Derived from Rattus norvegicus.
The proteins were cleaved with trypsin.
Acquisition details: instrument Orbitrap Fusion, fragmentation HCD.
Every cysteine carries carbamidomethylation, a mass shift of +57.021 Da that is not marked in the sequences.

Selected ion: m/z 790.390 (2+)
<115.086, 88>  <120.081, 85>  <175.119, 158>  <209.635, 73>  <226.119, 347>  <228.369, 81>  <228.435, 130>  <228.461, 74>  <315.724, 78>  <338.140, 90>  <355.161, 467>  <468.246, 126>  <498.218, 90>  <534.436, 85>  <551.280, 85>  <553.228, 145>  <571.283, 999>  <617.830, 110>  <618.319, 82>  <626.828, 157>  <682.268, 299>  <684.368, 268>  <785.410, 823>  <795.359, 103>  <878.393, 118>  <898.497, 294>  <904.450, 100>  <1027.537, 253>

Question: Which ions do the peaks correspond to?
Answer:
y1 +R: 175.119
y5: 571.283
y6 +L: 684.368
y7 +T: 785.410
y8 +I: 898.497
y9 +E: 1027.537
y11^2 +PQ: 626.828
b5: 553.228
b6 +E: 682.268
b7 +I: 795.359
y11-18^2: 617.830
y11-17^2: 618.319
b8-18: 878.393
int(PQ): 226.119
int(EPQ): 355.161
int(PQEI): 468.246

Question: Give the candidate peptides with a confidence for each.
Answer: (pyro)-QSEPQEITLPSPDR - strong

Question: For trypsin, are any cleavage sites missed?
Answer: Zero.

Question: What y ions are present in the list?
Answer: y1, y5, y6, y7, y8, y9 and y11.

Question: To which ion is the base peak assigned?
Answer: The peak at m/z 571.283 is assigned to y5, which represents the last 5 residues (PSPDR), charge 1+.